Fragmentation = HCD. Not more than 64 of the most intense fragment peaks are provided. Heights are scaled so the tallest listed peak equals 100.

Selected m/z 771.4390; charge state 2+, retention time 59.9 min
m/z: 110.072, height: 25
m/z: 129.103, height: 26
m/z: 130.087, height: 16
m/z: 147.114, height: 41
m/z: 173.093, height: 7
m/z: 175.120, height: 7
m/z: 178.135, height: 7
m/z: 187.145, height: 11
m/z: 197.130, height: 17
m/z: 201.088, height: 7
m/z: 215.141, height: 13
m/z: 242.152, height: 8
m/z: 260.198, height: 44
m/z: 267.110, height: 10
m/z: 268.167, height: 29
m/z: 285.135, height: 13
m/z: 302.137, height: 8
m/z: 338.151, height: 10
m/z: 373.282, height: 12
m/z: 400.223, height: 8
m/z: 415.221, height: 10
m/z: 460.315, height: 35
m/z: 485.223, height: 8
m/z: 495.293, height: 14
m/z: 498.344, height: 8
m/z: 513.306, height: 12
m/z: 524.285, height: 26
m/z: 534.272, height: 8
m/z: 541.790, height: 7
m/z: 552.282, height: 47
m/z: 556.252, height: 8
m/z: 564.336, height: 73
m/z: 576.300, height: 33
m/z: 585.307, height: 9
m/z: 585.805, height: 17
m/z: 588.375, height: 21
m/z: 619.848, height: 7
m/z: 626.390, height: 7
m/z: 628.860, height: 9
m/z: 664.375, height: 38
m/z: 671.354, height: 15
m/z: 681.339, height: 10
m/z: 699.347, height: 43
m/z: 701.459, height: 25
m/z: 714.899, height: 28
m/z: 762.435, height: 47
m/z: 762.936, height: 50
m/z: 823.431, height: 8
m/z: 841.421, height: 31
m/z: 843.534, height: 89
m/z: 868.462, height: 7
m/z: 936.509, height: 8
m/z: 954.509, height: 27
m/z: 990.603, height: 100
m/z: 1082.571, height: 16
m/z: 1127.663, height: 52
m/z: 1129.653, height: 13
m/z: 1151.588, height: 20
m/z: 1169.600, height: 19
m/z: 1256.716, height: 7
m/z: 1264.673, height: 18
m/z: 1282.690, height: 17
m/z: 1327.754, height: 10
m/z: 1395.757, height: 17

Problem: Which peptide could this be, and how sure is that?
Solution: LTAEHFAALQSLLK - high

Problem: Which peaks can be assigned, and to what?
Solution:
| m/z | ion |
|---|---|
| 110.072 | immonium H |
| 129.103 | y1-18 |
| 130.087 | y1-17 |
| 147.114 | y1 |
| 173.093 | int. TA |
| 187.145 | a2 |
| 197.130 | b2-18 |
| 201.088 | int. AE |
| 215.141 | b2 |
| 242.152 | int. LQ |
| 260.198 | y2 |
| 267.110 | int. EH |
| 268.167 | b3-18 |
| 285.135 | int. HF |
| 302.137 | int. TAE |
| 373.282 | y3 |
| 400.223 | int. ALQS |
| 415.221 | b4 |
| 460.315 | y4 |
| 524.285 | a5 |
| 534.272 | b5-18 |
| 541.790 | b10^2 |
| 552.282 | b5 |
| 564.336 | y10^2 |
| 576.300 | b11-18^2 |
| 585.307 | b11^2 |
| 588.375 | y5 |
| 619.848 | y11-18^2 |
| 628.860 | y11^2 |
| 664.375 | y12^2 |
| 671.354 | a6 |
| 681.339 | b6-18 |
| 699.347 | b6 |
| 701.459 | y6 |
| 714.899 | y13^2 |
| 762.435 | precursor-18^2 |
| 762.936 | precursor-17^2 |
| 841.421 | b8 |
| 843.534 | y8 |
| 936.509 | b9-18 |
| 954.509 | b9 |
| 990.603 | y9 |
| 1082.571 | b10 |
| 1127.663 | y10 |
| 1151.588 | b11-18 |
| 1169.600 | b11 |
| 1256.716 | y11 |
| 1264.673 | b12-18 |
| 1282.690 | b12 |
| 1327.754 | y12 |
| 1395.757 | b13 |

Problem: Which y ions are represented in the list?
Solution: y1, y2, y3, y4, y5, y6, y8, y9, y10, y11, y12 and y13.

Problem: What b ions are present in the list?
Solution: b2, b4, b5, b6, b8, b9, b10, b11, b12 and b13.